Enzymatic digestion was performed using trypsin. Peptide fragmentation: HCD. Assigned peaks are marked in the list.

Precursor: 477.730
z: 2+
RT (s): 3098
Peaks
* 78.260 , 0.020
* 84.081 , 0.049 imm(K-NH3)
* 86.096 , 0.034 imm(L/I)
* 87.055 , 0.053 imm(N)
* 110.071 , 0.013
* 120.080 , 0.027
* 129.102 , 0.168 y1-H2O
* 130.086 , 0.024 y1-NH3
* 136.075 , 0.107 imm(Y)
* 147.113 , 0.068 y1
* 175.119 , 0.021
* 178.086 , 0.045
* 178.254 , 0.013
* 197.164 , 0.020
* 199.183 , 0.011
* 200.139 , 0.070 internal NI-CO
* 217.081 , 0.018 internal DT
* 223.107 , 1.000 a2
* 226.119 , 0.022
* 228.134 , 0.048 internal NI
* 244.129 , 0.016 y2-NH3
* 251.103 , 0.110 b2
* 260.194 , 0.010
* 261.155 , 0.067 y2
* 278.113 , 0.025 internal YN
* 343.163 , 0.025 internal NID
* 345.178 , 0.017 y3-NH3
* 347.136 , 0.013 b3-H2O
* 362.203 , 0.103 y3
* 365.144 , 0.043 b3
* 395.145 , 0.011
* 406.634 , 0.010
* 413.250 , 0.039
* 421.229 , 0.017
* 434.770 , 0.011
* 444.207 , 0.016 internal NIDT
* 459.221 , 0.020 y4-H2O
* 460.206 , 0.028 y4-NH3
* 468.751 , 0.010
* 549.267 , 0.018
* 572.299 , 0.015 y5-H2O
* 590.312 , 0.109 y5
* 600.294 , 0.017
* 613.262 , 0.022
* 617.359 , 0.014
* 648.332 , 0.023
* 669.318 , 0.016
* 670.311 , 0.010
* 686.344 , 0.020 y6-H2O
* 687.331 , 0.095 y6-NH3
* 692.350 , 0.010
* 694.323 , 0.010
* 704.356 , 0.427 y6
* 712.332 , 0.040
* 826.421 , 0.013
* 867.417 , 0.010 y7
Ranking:
#1 SYNIDTNK - 0.99
Modifications: none
Share of listed intensity explained: 85%
Bonds covered: 6 of 7
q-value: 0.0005
Residues the ladder does not order: I4-D5